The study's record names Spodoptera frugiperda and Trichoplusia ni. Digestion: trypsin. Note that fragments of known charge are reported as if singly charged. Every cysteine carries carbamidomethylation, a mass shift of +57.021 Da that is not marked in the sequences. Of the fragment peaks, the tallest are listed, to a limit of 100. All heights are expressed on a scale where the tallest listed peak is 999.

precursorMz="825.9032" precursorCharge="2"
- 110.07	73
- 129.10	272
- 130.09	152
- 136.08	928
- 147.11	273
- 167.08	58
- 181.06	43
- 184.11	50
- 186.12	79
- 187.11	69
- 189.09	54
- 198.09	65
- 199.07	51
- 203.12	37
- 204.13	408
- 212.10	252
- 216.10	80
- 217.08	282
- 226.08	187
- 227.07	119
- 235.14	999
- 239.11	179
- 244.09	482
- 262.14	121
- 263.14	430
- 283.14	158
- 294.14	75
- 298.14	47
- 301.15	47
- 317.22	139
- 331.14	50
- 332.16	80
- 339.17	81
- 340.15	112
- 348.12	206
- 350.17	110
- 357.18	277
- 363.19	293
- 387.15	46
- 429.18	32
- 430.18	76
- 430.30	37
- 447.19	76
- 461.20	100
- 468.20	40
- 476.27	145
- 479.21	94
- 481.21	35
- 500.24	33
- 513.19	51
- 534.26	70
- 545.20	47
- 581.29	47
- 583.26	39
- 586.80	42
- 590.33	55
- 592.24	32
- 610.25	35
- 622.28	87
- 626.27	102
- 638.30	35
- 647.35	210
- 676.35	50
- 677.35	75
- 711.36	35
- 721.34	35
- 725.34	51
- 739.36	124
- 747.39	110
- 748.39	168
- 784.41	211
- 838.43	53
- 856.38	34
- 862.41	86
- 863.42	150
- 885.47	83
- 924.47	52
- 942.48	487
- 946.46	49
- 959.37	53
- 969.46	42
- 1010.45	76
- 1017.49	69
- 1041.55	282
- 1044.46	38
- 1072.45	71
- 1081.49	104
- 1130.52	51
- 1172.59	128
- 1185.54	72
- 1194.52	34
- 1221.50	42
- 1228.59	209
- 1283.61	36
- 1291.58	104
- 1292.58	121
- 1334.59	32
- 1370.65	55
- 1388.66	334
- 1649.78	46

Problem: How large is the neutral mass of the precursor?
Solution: Applying (m/z − 1.00728) × 2 yields 1649.792 Da.

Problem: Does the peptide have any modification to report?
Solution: Negative.

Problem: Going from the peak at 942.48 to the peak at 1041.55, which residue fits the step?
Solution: The interval measures 99.07 and matches valine (V), residue mass 99.07.

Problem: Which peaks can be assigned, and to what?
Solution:
y1 +K: 147.11
y2 +G: 204.13
y3 +L: 317.22
y4 +L: 430.30
y5 +C: 590.33
y6 +G: 647.35
y7 +H: 784.41
y8 +T: 885.47
y9 +G: 942.48
y10 +V: 1041.55
y11 +M: 1172.59
y11 2+: 586.80
y13 +SE: 1388.66
b2 +YV: 263.14
b3 +S: 350.17
b4 +E: 479.21
b5 +M: 610.25
b11: 1221.50
b12 +L: 1334.59
y1-H2O: 129.10
y1-NH3: 130.09
y2-H2O: 186.12
y2-NH3: 187.11
y9-H2O: 924.47
y12-H2O: 1283.61
y13-H2O: 1370.65
b3-H2O: 332.16
b4-H2O: 461.20
b5-H2O: 592.24
a2: 235.14
int. SE-CO: 189.09
int. SE-H2O: 199.07
int. SE: 217.08
int. GCL: 331.14
int. SEM: 348.12
int. VSEM: 447.19
int. HGCL: 468.20
imm H: 110.07
imm Y: 136.08

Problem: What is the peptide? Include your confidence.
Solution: {"YVSEMVGTHGCLLGK": "99%"}

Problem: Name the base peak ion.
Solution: Assignment for m/z 235.14: a2, i.e. the first 2 residues (YV), charge 1+, minus CO.